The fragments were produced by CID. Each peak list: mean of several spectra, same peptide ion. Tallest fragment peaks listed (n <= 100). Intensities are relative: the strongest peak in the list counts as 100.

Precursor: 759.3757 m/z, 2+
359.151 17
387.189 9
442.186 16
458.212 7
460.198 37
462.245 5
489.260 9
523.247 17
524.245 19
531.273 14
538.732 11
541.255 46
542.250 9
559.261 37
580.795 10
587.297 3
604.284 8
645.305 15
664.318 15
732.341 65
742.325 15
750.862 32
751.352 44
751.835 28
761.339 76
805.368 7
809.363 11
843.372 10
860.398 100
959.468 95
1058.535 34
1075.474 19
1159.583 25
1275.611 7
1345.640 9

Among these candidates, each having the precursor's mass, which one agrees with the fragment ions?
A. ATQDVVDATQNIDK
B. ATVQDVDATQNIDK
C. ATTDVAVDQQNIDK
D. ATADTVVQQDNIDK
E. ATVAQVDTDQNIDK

The answer is ATADTVVQQDNIDK, option D. Matched fragment ions of the b and y series: 2 for A, 2 for B, 5 for C, 11 for D and 4 for E.

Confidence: 99%
Ions assigned:
489.260 y4+
604.284 y5+
732.341 y6+
860.398 y7+
959.468 y8+
1058.535 y9+
1159.583 y10+
1345.640 y12+
359.151 b4+
460.198 b5+
559.261 b6+
843.372 y7-NH3+
664.318 y12-H2O++
442.186 b5-H2O+
541.255 b6-H2O+
531.273 a6+
542.250 b6-H2O+ iso1